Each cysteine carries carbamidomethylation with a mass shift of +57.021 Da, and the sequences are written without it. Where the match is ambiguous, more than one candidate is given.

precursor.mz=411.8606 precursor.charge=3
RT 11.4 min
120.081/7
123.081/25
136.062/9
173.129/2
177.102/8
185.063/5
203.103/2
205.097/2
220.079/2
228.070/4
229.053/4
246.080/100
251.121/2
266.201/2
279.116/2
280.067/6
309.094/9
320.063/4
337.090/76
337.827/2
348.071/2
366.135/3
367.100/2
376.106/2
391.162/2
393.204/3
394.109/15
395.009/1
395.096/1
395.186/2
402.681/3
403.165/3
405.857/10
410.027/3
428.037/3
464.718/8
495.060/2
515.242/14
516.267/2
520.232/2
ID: GFTPEHQRDF
Posterior probability: 0.60
Competing matches: anything else, probability 0.40
Assignments: 464.718 = y7++, 515.242 = y8++, 205.097 = b2+, 177.102 = a2+, 405.857 = precursor-H2O+++, 120.081 = imm(F)

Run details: The sample analysed here came from Homo sapiens. Recorded for this sample: strain: A375; material: melanoma cells; extract: MHC class I immunopeptides (mild acid elution); method: Orbitrap Astral, data dependent acquisition. The experiment did not involve protease digestion of the sample. Precursor fragmentation: HCD.